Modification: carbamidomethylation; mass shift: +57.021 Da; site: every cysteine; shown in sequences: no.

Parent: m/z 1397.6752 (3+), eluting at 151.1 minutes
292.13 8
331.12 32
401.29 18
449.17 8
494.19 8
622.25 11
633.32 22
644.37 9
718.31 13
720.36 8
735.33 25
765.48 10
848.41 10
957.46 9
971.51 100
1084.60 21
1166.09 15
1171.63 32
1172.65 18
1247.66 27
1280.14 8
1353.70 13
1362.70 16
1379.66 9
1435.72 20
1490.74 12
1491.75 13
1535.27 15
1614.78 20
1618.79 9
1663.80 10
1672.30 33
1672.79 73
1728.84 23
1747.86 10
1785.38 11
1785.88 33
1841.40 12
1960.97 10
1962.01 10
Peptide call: SNEYQLIDCAQYFLDRVDTIQQQDYLPTEQDLLR
Confidence: secure
Modifications: only the fixed ones
Calculated mass: 4189.9903 Da
Explained intensity: 75%
Bonds covered: 17 of 33
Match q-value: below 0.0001
Taxon: Nematostella vectensis
Order taken from the database: S1-E3, C9-Y12, L14-D15, R16-Q21, P27-E29, Q30-D31, L32-R34
What each peak is: y3 at 401.29, y5 at 644.37, y8 at 971.51, y9 at 1084.60, y10 at 1247.66, y11 at 1362.70, y12 at 1490.74, y13 at 1618.79, y19++ at 1166.09, y21++ at 1280.14, y22++ at 1353.70, y26++ at 1614.78, y27++ at 1672.30, y28++ at 1728.84, y29++ at 1785.38, b3 at 331.12, b4 at 494.19, b5 at 622.25, b6 at 735.33, b7 at 848.41, y27-NH3++ at 1663.80, b6-NH3 at 718.31, internal YQ at 292.13, y12 isotope at 1491.75, y27++ isotope at 1672.79, y29++ isotope at 1785.88

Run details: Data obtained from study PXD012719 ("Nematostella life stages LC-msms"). Sample origin: Nematostella vectensis. Enzyme: trypsin. Setup: Q Exactive, HCD.